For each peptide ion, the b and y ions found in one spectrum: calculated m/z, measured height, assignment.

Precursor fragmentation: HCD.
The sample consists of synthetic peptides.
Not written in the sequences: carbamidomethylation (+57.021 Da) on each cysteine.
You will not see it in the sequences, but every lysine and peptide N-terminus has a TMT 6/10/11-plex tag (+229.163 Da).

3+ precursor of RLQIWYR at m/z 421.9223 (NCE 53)
175.1190	999 "y1"
193.6393	310 "b1++"
250.1813	70 "b2++"
314.2106	220 "b3++"
338.1823	340 "y2"
370.7527	10 "b4++"
386.2713	120 "b1"
499.3554	320 "b2"
524.2616	190 "y3"
627.4139	70 "b3"
637.3456	40 "y4"
765.4042	20 "y5"

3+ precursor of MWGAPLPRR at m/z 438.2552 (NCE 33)
175.1190	579 "y1"
214.6400	210 "y3++"
271.1821	30 "y4++"
319.7085	599 "y5++"
331.2201	30 "y2"
355.2270	90 "y6++"
361.2107	210 "b1"
383.7378	60 "y7++"
428.2728	669 "y3"
476.7774	320 "y8++"
541.3569	80 "y4"
547.2900	120 "b2"
569.8233	130 "b8++"
604.3115	959 "b3"
638.4097	230 "y5"
675.3486	999 "b4"
709.4468	20 "y6"
766.4683	50 "y7"
772.4014	20 "b5"
885.4854	40 "b6"
952.5475	20 "y8"

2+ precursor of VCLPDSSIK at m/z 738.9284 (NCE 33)
329.2386	999 "b1"
376.2757	819 "y1"
438.2554	60 "y6++"
489.2693	879 "b2"
489.3598	160 "y2"
576.3918	110 "y3"
602.3533	589 "b3"
663.4238	589 "y4"
699.4061	10 "b4"
778.4508	50 "y5"
814.4330	290 "b5"
875.5035	569 "y6"
901.4651	30 "b6"
988.5876	70 "y7"
1101.5812	40 "b8"
1148.6183	130 "y8"

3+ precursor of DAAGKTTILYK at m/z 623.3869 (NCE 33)
345.1971	519 "b1"
376.2757	589 "y1"
416.2343	210 "b2"
451.2790	330 "b5++"
487.2714	150 "b3"
501.8029	380 "b6++"
539.3391	649 "y2"
544.2928	30 "b4"
552.3267	789 "b7++"
608.8687	999 "b8++"
652.4232	659 "y3"
662.9338	80 "y7++"
665.4108	809 "b9++"
691.4446	220 "y8++"
726.9631	210 "y9++"
746.9424	260 "b10++"
762.4817	460 "y10++"
765.5072	210 "y4"
866.5549	130 "y5"
967.6025	120 "y6"

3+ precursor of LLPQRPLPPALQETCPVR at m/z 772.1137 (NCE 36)
175.1190	829 "y1"
343.2543	839 "b1"
371.2401	120 "y3"
419.2790	579 "b5++"
456.3383	999 "b2"
467.8054	70 "b6++"
524.3475	300 "b7++"
531.2708	80 "y4"
572.8738	130 "b8++"
585.8004	100 "y10++"
621.4002	70 "b9++"
632.3185	400 "y5"
634.3268	729 "y11++"
656.9188	370 "b10++"
681.4497	200 "b4"
713.4608	450 "b11++"
761.3610	120 "y6"
777.4901	390 "b12++"
817.4458	70 "y14++"
842.0114	420 "b13++"
881.4750	70 "y15++"
889.4196	220 "y7"
892.5352	190 "b14++"
930.0015	839 "y16++"
972.5505	270 "b15++"
986.5435	549 "y17++"
1002.5037	200 "y8"
1047.6876	170 "b7"
1070.6111	420 "b17++"
1073.5408	140 "y9"
1170.5936	529 "y10"
1267.6464	879 "y11"
1477.7832	589 "y13"

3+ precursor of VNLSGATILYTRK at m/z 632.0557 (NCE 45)
266.6920	390 "y2++"
329.2386	460 "b1"
376.2757	999 "y1"
398.7476	60 "y4++"
443.2816	659 "b2"
532.3768	490 "y2"
556.3656	330 "b3"
562.3555	70 "y7++"
643.3976	350 "b4"
669.9008	110 "y10++"
700.4191	599 "b5"
726.4428	90 "y11++"
771.4562	529 "b6"
783.4643	100 "y12++"
796.4879	130 "y4"
872.5039	549 "b7"
909.5719	170 "y5"
985.5880	130 "b8"
1022.6560	90 "y6"
1098.6720	80 "b9"
1123.7036	70 "y7"
1194.7407	60 "y8"
1251.7622	170 "y9"
1338.7943	280 "y10"
1451.8783	50 "y11"
1565.9213	110 "y12"